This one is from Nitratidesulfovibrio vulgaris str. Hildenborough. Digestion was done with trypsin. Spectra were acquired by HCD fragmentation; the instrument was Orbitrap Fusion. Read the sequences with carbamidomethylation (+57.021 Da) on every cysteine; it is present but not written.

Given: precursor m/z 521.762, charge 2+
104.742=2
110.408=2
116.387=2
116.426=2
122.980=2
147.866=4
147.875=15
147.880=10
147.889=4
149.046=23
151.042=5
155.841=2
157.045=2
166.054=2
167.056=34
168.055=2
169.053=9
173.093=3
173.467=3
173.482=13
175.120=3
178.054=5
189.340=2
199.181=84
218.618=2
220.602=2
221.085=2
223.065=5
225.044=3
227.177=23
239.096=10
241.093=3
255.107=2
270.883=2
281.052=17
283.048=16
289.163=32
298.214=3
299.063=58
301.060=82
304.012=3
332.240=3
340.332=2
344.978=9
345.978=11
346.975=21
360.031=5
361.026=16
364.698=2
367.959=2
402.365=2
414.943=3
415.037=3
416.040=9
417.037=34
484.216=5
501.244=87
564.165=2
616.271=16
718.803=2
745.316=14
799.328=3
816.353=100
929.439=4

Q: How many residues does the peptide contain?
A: The peptide has 9 residues.

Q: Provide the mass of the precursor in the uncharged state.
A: 1041.509 Da, i.e. (m/z − 1.00728) × 2.

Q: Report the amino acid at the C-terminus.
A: The residue is arginine (R).

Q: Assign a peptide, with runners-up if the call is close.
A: LIAEDPDNR 99%

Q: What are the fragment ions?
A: y1 175.120, a2 199.181, b2 227.177, y2 289.163, b3 298.214, y4-NH3 484.216, y4 501.244, y5 616.271, y6 745.316, y7-NH3 799.328, y7 816.353, y8 929.439

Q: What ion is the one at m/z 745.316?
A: Peak m/z 745.316 -> y6: the last 6 residues (EDPDNR), charge 1+.